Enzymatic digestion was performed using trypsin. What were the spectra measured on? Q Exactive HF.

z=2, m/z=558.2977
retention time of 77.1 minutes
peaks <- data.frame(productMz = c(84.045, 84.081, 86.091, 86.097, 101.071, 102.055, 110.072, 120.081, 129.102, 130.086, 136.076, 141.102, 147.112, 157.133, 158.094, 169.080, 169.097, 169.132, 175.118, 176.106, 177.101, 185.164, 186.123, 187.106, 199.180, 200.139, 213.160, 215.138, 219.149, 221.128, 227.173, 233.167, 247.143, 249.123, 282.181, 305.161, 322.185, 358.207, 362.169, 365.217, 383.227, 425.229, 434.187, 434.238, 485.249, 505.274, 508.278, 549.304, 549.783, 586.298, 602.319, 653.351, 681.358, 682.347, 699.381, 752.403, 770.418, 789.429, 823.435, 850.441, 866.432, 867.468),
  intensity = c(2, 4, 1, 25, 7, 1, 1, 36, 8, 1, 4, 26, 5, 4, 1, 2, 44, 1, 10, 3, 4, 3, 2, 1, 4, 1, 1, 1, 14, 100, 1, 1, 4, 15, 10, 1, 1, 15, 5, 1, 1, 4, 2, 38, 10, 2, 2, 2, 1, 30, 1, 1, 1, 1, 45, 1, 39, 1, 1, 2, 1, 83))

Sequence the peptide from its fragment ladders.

Precursor record: m/z 558.2977 | charge 2+ | neutral mass 1114.581 Da.

y series | from C-terminus | start H2O + H+ (19.018):
y1 175.118: +156.100 = R
y2 322.185: +147.067 = F
y3 485.249: +163.064 = Y
y4 586.298: +101.049 = T
y5 699.381: +113.083 = L/I
y6 770.418: +71.037 = A
y7 867.468: +97.050 = P
Last y -> MH+ (whole peptide): 248.12 = tentatively F + T, order unknown

These singly charged ions give only part of the sequence: [gap 248.12]PALTYFR. Leu and Ile weigh the same, so both are written L.

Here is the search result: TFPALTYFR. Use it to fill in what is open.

The gap of 248.12 is TF, calculated 248.116.
Total: 1114.581 Da calculated, 1114.581 Da from the precursor.

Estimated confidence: very strong
Annotated peaks:
- Imm-L/I, 86.097
- Imm-F, 120.081
- Imm-Y, 136.076
- int. PA-28, 141.102
- y1-17, 158.094
- int. PA, 169.097
- y1, 175.118
- int. LT, 215.138
- a2, 221.128
- b2, 249.123
- int. PAL, 282.181
- y2-17, 305.161
- y2, 322.185
- int. PALT, 383.227
- y7-18^2, 425.229
- y7^2, 434.238
- y3, 485.249
- prec-17^2, 549.783
- y4, 586.298
- y5, 699.381
- y6-18, 752.403
- y6, 770.418
- y7-17, 850.441
- y7, 867.468